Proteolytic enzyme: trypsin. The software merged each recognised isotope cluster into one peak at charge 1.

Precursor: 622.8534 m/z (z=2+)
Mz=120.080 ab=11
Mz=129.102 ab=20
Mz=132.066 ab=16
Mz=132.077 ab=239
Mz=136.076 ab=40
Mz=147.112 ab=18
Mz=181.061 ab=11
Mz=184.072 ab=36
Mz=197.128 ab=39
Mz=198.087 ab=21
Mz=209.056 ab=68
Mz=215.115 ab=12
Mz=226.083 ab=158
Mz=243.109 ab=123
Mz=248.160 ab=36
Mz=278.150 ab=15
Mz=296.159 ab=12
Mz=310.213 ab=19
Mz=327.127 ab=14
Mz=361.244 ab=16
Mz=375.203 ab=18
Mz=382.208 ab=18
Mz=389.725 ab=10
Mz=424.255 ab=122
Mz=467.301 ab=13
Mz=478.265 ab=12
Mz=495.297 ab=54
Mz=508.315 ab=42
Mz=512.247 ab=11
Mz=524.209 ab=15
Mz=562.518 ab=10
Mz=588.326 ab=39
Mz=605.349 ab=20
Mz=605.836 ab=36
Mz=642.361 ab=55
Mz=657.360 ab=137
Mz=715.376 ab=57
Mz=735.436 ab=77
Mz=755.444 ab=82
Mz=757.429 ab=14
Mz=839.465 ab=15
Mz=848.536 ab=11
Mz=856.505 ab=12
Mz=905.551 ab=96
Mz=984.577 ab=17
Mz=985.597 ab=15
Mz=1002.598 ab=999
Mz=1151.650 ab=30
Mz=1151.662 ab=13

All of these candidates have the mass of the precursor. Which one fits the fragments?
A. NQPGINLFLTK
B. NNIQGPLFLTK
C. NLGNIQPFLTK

A

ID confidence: 0.99
Fragment ions: 1002.598 is y9, 226.083 is b2-NH3, 243.109 is b2, 905.551 is y8, 735.436 is y6, 642.361 is internal PGINLF, 508.315 is y4, 248.160 is y2, 129.102 is y1-H2O, 147.112 is y1, 375.203 is internal NLF, 382.208 is internal PGIN, 984.577 is y9-H2O, 361.244 is y3, 215.115 is a2, 848.536 is y7, 120.080 is immonium F